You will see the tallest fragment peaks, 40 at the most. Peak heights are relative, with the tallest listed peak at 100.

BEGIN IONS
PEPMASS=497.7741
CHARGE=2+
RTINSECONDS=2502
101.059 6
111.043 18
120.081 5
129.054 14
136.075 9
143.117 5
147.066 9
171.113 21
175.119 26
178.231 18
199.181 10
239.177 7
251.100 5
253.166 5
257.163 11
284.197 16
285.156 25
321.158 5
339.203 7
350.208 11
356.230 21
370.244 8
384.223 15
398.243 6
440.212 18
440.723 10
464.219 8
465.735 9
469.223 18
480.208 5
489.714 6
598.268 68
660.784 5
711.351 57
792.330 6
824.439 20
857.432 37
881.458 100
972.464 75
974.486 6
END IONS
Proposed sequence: IGLIEMYR (firm)
PTMs: none
Theoretical neutral mass: 993.5317 Da
Bonds covered: 6 of 7
Observed mass: 993.534 Da
Stretches of unproven order: M6-Y7
Assignments:
mz,ion
136.075,imm(Y)
143.117,a2
171.113,b2
175.119,y1
284.197,b3
321.158,y2-NH3
469.223,y3
598.268,y4
711.351,y5
824.439,y6
881.458,y7

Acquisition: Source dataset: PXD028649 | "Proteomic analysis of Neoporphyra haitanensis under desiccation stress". This one is from Pyropia haitanensis. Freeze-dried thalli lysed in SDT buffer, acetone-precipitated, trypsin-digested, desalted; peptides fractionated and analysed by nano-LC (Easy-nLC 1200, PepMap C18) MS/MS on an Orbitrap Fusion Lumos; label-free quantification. Sample details: material: thalli; treatment: desiccation to 5% relative water content. Protease for the digest: trypsin. Acquired on Orbitrap Fusion Lumos with HCD.